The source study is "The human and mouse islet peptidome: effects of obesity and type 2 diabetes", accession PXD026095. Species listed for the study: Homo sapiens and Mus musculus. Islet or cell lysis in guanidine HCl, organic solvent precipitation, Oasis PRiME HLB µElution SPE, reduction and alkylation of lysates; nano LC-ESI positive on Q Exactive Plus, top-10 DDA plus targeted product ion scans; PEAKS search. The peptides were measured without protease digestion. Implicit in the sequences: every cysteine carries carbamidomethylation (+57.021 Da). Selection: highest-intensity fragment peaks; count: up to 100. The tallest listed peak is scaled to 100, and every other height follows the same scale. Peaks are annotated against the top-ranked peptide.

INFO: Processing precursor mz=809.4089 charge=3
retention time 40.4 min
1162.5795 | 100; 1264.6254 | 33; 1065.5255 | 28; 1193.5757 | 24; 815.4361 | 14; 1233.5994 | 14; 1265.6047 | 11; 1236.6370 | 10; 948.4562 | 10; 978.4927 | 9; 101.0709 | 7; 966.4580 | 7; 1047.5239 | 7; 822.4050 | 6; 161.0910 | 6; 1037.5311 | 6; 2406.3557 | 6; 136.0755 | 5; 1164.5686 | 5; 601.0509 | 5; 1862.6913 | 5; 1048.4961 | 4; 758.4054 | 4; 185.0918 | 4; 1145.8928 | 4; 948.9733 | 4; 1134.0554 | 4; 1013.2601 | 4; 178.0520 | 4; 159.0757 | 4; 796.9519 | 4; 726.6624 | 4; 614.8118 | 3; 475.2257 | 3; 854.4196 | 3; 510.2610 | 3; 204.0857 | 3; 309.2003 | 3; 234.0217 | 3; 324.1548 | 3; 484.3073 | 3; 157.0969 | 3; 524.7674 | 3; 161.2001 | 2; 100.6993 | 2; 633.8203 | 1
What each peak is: [(161.0910, "y2 +AA"), (758.4054, "y8"), (815.4361, "y9 +G"), (978.4927, "y10 +Y"), (1162.5795, "y12 +PS"), (1233.5994, "y13 +A"), (822.4050, "b7"), (966.4580, "b9 +GS"), (1065.5255, "b10 +V"), (1193.5757, "b11 +Q"), (1264.6254, "b12 +A"), (948.4562, "b18++"), (475.2257, "b9-NH3++"), (1047.5239, "b10-H2O"), (1048.4961, "b10-NH3"), (1037.5311, "b20-H2O++"), (157.0969, "internal PS-CO"), (159.0757, "internal SA"), (185.0918, "internal PS"), (101.0709, "imm(Q)"), (136.0755, "imm(Y)")]
Candidate sequences: {"STNYRSLGSVQAPSYGARPVSSAA": "90%"}
Mods: none
Chemical formula: C103H164N32O36
Calculated monoisotopic mass: 2425.1986 Da
Precursor mass error: +2.6 ppm
Share of listed intensity explained: 75%
Bonds covered: 10 of 23
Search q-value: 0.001
Organism: Homo sapiens
Stretches of unproven order: S1-L7, G8-S9, P13-S14, A17-R18, P19-S22